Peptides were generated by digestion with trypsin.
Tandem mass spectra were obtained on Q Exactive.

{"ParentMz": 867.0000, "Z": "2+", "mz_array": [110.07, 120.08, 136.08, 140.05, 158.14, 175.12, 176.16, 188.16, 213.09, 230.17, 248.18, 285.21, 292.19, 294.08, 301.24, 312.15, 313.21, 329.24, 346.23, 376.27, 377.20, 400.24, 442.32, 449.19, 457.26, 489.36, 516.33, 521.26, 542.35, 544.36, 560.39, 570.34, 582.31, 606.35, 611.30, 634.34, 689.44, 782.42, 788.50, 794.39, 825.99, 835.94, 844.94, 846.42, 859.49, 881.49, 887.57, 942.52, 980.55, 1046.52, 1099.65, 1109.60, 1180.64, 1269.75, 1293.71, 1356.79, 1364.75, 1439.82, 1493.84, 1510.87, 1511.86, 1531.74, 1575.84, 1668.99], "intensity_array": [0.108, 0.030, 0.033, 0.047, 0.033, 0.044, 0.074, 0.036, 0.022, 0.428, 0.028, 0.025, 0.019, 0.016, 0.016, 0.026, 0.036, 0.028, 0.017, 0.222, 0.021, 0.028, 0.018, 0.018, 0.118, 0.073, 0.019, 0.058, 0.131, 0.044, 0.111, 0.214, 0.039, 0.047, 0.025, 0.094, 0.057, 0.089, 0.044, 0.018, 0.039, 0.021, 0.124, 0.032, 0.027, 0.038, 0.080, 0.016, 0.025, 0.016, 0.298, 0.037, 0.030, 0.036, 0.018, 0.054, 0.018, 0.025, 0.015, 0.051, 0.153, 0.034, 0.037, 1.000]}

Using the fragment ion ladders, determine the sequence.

Precursor at m/z 867.0000 and 2+, hence neutral mass 1731.985 Da.

Beginning at water plus a proton (19.018), read the y ions from the C-terminus:
y1 376.27: +357.25 = K(+229.16)
y2 489.36: +113.09 = L/I
y3 560.39: +71.03 = A
y4 689.44: +129.05 = E
y5 788.50: +99.06 = V
y6 887.57: +99.07 = V
y8 1099.65: +212.08 = perhaps D + P (order unknown)
y10 1269.75: +170.10 = perhaps A + V, or G + L/I (order unknown)
y11 1356.79: +87.04 = S
From the end of the y ladder to the whole peptide (MH+): 376.20 = M(+15.99) with the terminal +229.16

Reading the b ions from the N-terminus, with a proton (1.007) as the start:
b1 377.20: +376.19 = M(+15.99) with the terminal +229.16
b3 521.26: +144.06 = perhaps G + S (order unknown)
b4 634.34: +113.08 = L/I
b6 846.42: +212.08 = perhaps D + P (order unknown)

The complement of y 1269.75 lies 57.01 from b 521.26: G

Together the steps give [+229.1629]-M[+15.9949]SGL[212.08 Da]VVEALK[+229.1629], with each open stretch written as its mass. Mass does not tell L from I, so L stands for either.

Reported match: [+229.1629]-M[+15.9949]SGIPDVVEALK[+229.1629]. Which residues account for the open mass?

- PD: calculated 212.080, observed 212.08
Calculated mass 1731.985 Da; observed 1731.985 Da.

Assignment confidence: 0.99
Peak assignments:
m/z 230.17: tag ion
m/z 312.15: int PDV
m/z 376.27: y1
m/z 377.20: b1
m/z 400.24: b2-CH4SO
m/z 457.26: b3-CH4SO
m/z 489.36: y2
m/z 521.26: b3
m/z 560.39: y3
m/z 570.34: b4-CH4SO
m/z 606.35: a4
m/z 611.30: int PDVVEA
m/z 634.34: b4
m/z 689.44: y4
m/z 782.42: b6-CH4SO
m/z 788.50: y5
m/z 846.42: b6
m/z 881.49: b7-CH4SO
m/z 887.57: y6
m/z 980.55: b8-CH4SO
m/z 1099.65: y8
m/z 1109.60: b9-CH4SO
m/z 1180.64: b10-CH4SO
m/z 1269.75: y10
m/z 1356.79: y11